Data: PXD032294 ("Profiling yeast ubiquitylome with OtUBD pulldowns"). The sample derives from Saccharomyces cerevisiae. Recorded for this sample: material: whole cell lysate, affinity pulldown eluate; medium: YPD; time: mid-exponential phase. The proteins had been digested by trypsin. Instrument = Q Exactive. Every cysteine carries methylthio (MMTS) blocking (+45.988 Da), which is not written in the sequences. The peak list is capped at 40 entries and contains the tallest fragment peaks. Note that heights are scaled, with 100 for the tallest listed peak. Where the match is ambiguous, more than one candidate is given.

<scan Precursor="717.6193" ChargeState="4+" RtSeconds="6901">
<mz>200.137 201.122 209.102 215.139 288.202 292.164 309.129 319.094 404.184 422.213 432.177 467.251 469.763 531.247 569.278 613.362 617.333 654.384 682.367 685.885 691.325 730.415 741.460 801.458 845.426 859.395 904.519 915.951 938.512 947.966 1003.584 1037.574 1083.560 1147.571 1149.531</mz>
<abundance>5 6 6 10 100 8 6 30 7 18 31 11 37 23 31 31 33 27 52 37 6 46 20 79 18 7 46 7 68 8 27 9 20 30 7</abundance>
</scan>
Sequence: HGNLFLYKDDSQNANLVHAISLQNR
Est. probability: 99%
PTMs: none
Calculated monoisotopic mass: 2866.4474 Da
Matched intensity: 48%
Source protein: Nucleus-vacuole junction protein 2 (NVJ2, Q06833)
Protein positions: 138-162
Peaks accounted for: 801.458 (y7), 938.512 (y8), 682.367 (b6), 730.415 (y6), 469.763 (y8++), 617.333 (y5), 569.278 (b5), 422.213 (b4), 845.426 (b7), 1037.574 (y9), 947.966 (y17++), 292.164 (int YK), 859.395 (b15++), 915.951 (b16++), 309.129 (b3), 201.122 (int IS), 209.102 (int HA)